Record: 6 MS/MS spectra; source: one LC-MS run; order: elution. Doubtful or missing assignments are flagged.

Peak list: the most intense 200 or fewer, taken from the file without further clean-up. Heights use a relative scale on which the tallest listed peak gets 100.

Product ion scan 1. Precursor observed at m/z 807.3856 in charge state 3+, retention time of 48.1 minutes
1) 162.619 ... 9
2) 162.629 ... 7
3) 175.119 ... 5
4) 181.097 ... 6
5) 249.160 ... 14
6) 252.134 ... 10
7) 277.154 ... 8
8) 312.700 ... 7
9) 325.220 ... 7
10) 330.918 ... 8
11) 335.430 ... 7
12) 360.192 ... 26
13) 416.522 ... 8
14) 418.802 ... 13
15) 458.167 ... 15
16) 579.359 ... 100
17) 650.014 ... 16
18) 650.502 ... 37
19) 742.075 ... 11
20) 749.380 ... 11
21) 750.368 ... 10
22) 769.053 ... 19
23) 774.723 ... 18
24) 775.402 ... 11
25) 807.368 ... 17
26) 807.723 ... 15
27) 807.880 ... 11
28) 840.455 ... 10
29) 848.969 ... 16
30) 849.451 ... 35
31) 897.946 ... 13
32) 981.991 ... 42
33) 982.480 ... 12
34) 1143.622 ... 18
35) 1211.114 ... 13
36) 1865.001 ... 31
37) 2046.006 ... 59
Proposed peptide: YIT[Phospho]PAPSAKTS[Phospho]PTTHQPPPIR, moderate; else YIT[Phospho]PAPSAKT[Phospho]SPTTHQPPPIR, very weak; else YIT[Phospho]PAPS[Phospho]AKTSPTTHQPPPIR, very weak
Same sequence; the site is what is uncertain.
Interpreted peaks, assuming the first: {"175.119": "y1", "249.160": "a2", "277.154": "b2", "360.192": "b3-H3PO4", "458.167": "b3", "579.359": "y5", "774.723": "p-H3PO4(3+)", "897.946": "y16(2+)", "981.991": "y18(2+)", "1143.622": "y10", "1865.001": "y18-H3PO4", "2046.006": "y19-H3PO4"}

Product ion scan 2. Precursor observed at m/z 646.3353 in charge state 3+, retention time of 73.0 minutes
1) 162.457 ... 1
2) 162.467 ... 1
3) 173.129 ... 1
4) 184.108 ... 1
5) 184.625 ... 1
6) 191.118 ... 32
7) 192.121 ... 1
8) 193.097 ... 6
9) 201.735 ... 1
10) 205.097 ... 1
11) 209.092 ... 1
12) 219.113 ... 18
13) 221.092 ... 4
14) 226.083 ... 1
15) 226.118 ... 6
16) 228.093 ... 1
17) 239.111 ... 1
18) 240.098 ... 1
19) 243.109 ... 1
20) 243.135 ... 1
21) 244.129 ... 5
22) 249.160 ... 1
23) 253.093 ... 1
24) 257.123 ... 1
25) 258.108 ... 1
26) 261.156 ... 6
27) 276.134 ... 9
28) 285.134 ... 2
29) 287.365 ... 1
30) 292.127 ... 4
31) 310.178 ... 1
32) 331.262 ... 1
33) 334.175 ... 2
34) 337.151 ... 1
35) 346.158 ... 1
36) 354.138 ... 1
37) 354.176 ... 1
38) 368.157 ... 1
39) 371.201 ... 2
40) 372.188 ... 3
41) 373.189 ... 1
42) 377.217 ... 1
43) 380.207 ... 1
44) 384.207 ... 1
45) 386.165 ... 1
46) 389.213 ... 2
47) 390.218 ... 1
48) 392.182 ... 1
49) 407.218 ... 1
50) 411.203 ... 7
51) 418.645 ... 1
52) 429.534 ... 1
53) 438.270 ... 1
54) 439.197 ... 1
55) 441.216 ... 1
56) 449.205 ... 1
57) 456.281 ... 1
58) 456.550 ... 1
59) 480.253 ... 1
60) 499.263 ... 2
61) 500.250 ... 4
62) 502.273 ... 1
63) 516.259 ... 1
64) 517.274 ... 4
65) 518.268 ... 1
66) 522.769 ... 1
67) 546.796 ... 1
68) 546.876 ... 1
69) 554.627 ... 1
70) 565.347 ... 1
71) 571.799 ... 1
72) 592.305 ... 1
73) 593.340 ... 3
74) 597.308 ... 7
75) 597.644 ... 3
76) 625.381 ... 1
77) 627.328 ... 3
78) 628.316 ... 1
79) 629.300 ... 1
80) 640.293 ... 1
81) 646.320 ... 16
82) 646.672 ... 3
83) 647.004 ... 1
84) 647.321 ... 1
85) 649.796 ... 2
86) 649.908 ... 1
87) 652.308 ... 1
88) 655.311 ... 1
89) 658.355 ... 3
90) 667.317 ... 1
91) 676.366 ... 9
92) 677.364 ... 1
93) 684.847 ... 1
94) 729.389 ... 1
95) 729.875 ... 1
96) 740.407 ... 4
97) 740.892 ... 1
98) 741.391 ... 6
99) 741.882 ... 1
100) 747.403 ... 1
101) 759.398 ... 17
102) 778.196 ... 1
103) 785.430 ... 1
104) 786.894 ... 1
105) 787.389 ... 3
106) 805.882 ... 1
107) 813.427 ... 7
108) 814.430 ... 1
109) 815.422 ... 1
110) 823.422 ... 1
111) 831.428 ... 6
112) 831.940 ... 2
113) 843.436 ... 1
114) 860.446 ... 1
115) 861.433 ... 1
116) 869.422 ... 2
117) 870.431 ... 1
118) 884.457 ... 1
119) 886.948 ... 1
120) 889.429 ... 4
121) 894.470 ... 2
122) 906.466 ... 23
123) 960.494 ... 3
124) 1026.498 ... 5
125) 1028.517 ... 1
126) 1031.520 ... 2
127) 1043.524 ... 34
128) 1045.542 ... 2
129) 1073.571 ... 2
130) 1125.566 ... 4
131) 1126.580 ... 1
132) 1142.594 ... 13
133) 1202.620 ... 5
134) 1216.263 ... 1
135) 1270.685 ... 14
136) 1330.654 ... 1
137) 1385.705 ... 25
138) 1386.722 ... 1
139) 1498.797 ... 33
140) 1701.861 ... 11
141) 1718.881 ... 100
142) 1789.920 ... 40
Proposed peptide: FAGYIDKVHFLEQQNK, very strong
Intensity explained: 78% | Residues the ladder does not order: L11-E12, N15-K16
Interpreted peaks: {"191.118": "a2", "192.121": "a2 iso1", "193.097": "int. GY-CO", "219.113": "b2", "221.092": "int. GY", "240.098": "int. EQ-H2O", "243.109": "int. QN", "243.135": "int. LE", "244.129": "y2-NH3", "257.123": "int. QQ", "258.108": "int. EQ", "261.156": "y2", "276.134": "b3", "285.134": "int. HF", "292.127": "int. AGY", "334.175": "int. GYI", "368.157": "int. EQQ-H2O", "371.201": "y6-H2O(2+)", "372.188": "y3-NH3", "373.189": "y3-NH3 iso1", "386.165": "int. EQQ", "389.213": "y3", "390.218": "y3 iso1", "392.182": "int. YID", "411.203": "a4", "439.197": "b4", "449.205": "int. GYID", "456.281": "int. IDKV", "480.253": "int. DKVH", "499.263": "y4-H2O", "500.250": "y4-NH3", "517.274": "y4", "554.627": "y13(3+)", "571.799": "y9(2+)", "597.308": "y15(3+)", "597.644": "y15(3+) iso1", "627.328": "y10-NH3(2+)", "684.847": "y11-NH3(2+)", "740.892": "y12-H2O(2+)", "741.391": "y6-H2O", "759.398": "y6", "831.428": "y13(2+)", "894.470": "b8", "906.466": "y7", "1026.498": "y8-NH3", "1031.520": "b9", "1043.524": "y8", "1125.566": "y9-NH3", "1142.594": "y9", "1270.685": "y10", "1385.705": "y11", "1498.797": "y12", "1701.861": "y14-NH3", "1718.881": "y14", "1789.920": "y15"}

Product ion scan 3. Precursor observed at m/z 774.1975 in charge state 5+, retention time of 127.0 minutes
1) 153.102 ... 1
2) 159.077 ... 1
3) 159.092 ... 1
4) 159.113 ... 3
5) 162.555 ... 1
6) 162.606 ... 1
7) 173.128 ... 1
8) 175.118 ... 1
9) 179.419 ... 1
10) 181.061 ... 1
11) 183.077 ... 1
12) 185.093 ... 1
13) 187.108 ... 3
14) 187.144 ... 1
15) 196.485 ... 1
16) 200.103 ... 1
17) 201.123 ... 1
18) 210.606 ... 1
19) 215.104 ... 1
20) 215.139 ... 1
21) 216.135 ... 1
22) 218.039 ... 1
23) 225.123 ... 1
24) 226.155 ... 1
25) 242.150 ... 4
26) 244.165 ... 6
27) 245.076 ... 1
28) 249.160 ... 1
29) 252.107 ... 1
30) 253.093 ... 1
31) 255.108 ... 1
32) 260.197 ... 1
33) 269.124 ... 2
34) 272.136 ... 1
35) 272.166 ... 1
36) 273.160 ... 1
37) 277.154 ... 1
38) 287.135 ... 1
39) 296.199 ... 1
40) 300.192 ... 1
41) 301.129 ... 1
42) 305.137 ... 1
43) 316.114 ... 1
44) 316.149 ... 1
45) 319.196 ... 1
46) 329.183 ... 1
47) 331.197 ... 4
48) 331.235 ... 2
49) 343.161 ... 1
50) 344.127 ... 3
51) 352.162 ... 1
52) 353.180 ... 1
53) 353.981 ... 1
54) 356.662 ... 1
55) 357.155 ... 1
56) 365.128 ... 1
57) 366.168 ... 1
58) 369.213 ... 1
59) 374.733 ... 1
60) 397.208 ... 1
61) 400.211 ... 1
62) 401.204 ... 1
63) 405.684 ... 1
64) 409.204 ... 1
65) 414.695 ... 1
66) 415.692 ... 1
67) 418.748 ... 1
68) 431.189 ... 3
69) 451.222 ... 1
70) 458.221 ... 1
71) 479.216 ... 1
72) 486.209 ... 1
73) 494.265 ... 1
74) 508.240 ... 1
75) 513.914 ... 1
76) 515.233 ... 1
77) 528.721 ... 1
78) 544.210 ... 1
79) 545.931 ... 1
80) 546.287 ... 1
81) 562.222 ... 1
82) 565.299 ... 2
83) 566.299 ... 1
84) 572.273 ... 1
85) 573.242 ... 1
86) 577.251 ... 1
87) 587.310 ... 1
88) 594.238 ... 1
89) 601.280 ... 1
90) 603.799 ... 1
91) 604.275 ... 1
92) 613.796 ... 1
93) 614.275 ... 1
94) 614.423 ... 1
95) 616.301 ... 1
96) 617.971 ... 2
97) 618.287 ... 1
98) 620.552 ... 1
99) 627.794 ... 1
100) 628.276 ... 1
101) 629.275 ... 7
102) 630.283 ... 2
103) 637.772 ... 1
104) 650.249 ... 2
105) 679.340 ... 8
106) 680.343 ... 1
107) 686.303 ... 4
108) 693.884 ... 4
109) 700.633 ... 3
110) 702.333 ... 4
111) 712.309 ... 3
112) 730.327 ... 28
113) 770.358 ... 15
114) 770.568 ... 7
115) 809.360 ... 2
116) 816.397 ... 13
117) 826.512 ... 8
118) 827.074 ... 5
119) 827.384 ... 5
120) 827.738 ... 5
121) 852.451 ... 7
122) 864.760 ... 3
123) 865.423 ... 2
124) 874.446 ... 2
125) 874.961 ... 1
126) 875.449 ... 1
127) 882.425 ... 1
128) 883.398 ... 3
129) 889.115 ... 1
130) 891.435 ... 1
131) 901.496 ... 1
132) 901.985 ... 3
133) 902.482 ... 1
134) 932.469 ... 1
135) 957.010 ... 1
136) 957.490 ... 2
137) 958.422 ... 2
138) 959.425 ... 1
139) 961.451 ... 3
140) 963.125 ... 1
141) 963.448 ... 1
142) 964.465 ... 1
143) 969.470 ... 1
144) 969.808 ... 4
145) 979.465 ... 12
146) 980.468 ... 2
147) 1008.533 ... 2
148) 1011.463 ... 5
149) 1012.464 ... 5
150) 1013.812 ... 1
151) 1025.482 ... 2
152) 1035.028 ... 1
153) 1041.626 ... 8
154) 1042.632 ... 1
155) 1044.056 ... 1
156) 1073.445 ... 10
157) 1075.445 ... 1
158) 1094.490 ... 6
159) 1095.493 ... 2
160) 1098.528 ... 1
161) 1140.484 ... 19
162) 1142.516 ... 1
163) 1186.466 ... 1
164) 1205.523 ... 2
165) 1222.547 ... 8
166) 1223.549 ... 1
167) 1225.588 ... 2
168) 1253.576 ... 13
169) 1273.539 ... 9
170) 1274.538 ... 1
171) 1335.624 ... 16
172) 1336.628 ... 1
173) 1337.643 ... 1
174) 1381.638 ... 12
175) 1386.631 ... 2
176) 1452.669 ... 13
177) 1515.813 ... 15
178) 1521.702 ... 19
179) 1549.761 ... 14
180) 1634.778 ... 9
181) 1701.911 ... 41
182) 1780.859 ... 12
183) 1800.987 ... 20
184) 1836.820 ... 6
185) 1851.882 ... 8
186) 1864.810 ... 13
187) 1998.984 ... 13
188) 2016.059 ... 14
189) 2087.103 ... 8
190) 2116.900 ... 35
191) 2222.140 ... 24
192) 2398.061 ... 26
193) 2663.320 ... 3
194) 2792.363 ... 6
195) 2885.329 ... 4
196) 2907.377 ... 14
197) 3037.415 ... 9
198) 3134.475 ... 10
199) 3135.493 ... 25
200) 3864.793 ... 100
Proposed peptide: KVHEEEMQELQASLQASQVSVEMDVSKPDLAVALK, very strong
Intensity explained: 34% | Residues the ladder does not order: K1-E4, E5-M7, L14-Q15, S17-Q18, S20-V21, M23-V25, S26-K27, P28-D29, L30-V32, L34-K35
Interpreted peaks: {"242.150": "int. AVA", "260.197": "y2", "269.124": "int. QAS-H2O", "287.135": "int. QAS", "316.149": "int. SVE", "329.183": "int. SLQ", "331.235": "y3", "397.208": "int. PDLA", "494.265": "b4", "513.914": "b13(3+)", "614.423": "y6", "617.971": "b16(3+)", "618.287": "b10-H2O(2+)", "693.884": "y13(2+)", "770.358": "b13(2+)", "826.512": "y8", "827.738": "b22(3+)", "882.425": "b15-NH3(2+)", "883.398": "b7", "961.451": "b17-NH3(2+)", "1008.533": "y19(2+)", "1011.463": "b8", "1012.464": "b8 iso1", "1025.482": "b18-NH3(2+)", "1041.626": "y10", "1042.632": "y10 iso1", "1044.056": "y20(2+)", "1140.484": "b9", "1225.588": "a10", "1253.576": "b10", "1381.638": "b11", "1452.669": "b12", "1515.813": "y14", "1521.702": "b13-H2O", "1549.761": "y29-NH3(2+)", "1634.778": "b14-H2O", "1701.911": "y16", "1780.859": "b15", "1800.987": "y17", "1851.882": "b16", "2016.059": "y19", "2087.103": "y20"}
Probable second peptide in the scan: DRWGNTPMDEAIHFGHHDVVTILQDYHNAYSPK (5+), giving y2 244.165, b2 272.136, y3 331.197, b4 515.233, y5 565.299, b5 629.275, y6 679.340, b6 730.327, y7 816.397, b7 827.384, b8 958.422, y8 979.465, b9 1073.445, y9 1094.490, y10 1222.547, y11 1335.624, b16 1864.810, b18 2116.900, b25 2885.329, y26 3037.415, y27 3134.475

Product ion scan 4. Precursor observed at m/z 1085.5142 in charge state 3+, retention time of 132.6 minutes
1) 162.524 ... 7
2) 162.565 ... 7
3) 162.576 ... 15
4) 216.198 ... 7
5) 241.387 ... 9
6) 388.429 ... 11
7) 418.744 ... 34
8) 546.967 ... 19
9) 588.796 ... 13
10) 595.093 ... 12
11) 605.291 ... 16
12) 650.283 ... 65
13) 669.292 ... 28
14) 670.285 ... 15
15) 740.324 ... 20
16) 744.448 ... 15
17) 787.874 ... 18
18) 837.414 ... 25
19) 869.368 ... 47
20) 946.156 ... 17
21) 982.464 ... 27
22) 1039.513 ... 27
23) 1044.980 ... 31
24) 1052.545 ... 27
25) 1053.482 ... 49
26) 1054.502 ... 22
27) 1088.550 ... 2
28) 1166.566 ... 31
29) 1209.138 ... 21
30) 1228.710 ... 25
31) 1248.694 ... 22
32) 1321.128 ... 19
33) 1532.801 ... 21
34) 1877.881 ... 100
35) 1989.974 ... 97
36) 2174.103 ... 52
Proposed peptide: VTQRELS[Phospho]NEHVTESVADLLALEAPM[Oxidation]DYK, weak; else VT[Phospho]QRELSNEHVTESVADLLALEAPM[Oxidation]DYK, very weak
Same sequence; the site is what is uncertain.
Interpreted peaks, assuming the first: {"588.796": "b10-H3PO4(2+)", "605.291": "y5-CH4SO", "669.292": "y5", "740.324": "y6", "869.368": "y7", "982.464": "y8", "1039.513": "b9-H3PO4", "1044.980": "b18(2+)", "1052.545": "b19-H3PO4(2+)", "1053.482": "y9", "1166.566": "y10", "1209.138": "b22-H3PO4(2+)", "1321.128": "y23(2+)", "1877.881": "b17-H3PO4"}

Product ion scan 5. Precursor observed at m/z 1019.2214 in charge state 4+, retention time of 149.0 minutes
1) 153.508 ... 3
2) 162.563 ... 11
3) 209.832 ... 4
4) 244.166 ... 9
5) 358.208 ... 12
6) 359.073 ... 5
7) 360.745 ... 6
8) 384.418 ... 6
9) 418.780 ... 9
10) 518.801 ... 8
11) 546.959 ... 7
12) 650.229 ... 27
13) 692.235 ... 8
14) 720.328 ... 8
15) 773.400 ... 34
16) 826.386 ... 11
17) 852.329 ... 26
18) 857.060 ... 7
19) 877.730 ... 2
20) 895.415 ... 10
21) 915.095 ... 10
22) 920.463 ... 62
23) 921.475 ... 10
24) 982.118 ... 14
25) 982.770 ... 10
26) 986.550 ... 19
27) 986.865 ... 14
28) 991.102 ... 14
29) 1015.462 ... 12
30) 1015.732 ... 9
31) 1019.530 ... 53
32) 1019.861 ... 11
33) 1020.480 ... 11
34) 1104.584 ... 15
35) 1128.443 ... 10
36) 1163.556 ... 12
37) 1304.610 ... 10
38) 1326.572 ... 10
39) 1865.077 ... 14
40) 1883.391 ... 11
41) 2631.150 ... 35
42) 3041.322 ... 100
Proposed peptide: [Acetyl]-MDPSQHNPPAGHQIVHVRGDS[Phospho]ETDLEALFNAVMNPK, weak; else [Acetyl]-MDPSQHNPPAGHQIVHVRGDSET[Phospho]DLEALFNAVMNPK, very weak
Same sequence; the site is what is uncertain.
Interpreted peaks, assuming the first: {"244.166": "y2", "358.208": "y3", "773.400": "y7", "826.386": "b15(2+)", "852.329": "b7", "920.463": "y8", "1104.584": "y10", "3041.322": "b27"}

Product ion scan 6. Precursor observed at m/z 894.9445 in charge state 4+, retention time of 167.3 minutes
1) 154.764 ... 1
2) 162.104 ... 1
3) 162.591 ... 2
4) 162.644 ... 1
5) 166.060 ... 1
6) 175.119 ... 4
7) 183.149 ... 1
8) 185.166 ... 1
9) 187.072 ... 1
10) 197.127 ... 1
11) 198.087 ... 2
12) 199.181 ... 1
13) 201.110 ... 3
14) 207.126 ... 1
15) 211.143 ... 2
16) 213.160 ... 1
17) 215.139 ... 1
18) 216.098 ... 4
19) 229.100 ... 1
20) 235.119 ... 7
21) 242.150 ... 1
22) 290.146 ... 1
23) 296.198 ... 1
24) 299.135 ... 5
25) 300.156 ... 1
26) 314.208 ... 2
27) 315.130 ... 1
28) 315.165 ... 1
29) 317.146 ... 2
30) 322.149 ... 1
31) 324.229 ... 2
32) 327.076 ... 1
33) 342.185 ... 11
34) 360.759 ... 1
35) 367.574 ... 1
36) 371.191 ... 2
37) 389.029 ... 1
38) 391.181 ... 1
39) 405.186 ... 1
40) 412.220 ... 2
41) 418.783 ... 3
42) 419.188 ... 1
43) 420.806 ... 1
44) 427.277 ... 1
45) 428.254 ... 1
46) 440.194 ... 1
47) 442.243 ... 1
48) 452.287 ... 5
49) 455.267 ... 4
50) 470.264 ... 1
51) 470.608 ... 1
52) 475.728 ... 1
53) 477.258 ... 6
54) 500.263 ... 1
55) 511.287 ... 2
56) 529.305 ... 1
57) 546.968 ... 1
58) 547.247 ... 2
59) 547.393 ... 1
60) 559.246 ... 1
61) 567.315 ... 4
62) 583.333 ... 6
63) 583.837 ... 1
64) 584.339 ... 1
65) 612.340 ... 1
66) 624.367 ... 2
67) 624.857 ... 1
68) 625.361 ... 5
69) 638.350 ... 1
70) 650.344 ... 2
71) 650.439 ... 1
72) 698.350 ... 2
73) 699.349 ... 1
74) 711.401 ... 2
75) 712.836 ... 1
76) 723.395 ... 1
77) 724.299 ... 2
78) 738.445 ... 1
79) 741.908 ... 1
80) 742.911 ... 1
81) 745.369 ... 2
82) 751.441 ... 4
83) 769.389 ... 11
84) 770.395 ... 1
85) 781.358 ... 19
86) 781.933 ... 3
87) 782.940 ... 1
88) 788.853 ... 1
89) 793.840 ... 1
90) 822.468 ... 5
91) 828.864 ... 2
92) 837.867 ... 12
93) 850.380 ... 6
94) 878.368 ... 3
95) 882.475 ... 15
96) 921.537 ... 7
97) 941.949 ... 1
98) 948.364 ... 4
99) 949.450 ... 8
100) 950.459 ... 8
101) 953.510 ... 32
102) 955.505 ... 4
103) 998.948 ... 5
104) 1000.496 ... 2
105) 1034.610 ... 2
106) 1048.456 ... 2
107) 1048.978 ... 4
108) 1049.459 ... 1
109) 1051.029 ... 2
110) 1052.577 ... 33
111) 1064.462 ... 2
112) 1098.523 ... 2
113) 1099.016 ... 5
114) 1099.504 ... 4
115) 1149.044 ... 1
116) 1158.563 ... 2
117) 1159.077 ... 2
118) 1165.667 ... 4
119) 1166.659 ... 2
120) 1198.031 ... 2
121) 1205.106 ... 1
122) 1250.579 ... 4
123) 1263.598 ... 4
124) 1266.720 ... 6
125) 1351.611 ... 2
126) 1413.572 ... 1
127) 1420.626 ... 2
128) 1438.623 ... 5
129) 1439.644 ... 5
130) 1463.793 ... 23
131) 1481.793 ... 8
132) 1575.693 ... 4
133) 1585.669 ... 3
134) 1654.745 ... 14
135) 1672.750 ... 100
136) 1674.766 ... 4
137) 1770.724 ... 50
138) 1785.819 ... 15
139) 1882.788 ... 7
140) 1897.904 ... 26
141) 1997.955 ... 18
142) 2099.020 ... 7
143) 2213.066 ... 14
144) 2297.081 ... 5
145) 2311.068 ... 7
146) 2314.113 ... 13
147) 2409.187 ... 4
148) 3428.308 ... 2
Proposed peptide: MPIIQDALAVLTNTVIIPHSTWDVS[Phospho]PHQEDR, very strong
Intensity explained: 71% | Residues the ladder does not order: M1-P2, P18-V24, P26-H27
Interpreted peaks: {"175.119": "y1", "183.149": "int. PI-CO", "185.166": "int. VL-CO", "187.072": "int. DA", "197.127": "int. LT-H2O", "198.087": "int. TN-H2O", "207.126": "int. PH-CO", "211.143": "int. PI", "213.160": "int. VL", "215.139": "int. LT", "216.098": "int. TN", "229.100": "b2", "235.119": "int. PH", "242.150": "int. IQ", "290.146": "y2", "296.198": "int. VLT-H2O", "299.135": "int. TNT-H2O", "300.156": "int. DAL", "314.208": "int. VLT", "315.130": "int. QDA", "315.165": "int. NTV", "317.146": "int. TNT", "322.149": "int. PHS", "324.229": "int. PII", "342.185": "b3", "371.191": "int. DALA", "391.181": "y6(2+)", "419.188": "y3", "452.287": "int. PIIQ", "455.267": "b4", "470.264": "int. IIQD", "547.247": "y4", "567.315": "int. PIIQD", "583.333": "b5", "584.339": "b5 iso1", "638.350": "int. PIIQDA", "698.350": "b6", "699.349": "b6 iso1", "724.299": "int. PHSTWD", "769.389": "b7", "770.395": "b7 iso1", "781.358": "y6", "850.380": "y7-H3PO4", "882.475": "b8", "948.364": "y7", "949.450": "y8-H3PO4", "950.459": "y8-H3PO4 iso1", "953.510": "b9", "998.948": "y16(2+)", "1052.577": "b10", "1064.462": "y9-H3PO4", "1099.016": "y18(2+)", "1165.667": "b11", "1198.031": "y20-NH3(2+)", "1266.720": "b12", "1351.611": "y11-H3PO4", "1438.623": "y12-H3PO4", "1463.793": "b14-H2O", "1481.793": "b14", "1575.693": "y13-H3PO4", "1672.750": "y14-H3PO4", "1770.724": "y14", "1785.819": "y15-H3PO4", "1997.955": "y17-H3PO4", "2099.020": "y18-H3PO4", "2213.066": "y19-H3PO4", "2311.068": "y19", "2314.113": "y20-H3PO4"}

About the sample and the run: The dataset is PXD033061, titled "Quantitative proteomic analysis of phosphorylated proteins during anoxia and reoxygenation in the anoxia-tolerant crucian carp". Sample organism: Carassius carassius. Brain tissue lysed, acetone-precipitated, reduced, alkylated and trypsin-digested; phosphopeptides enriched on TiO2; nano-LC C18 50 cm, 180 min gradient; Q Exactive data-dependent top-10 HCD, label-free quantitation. Sample details: material: brain; extract: phosphopeptides (TiO2 enrichment). The digesting enzyme was trypsin. Mass spectrometer: Q Exactive.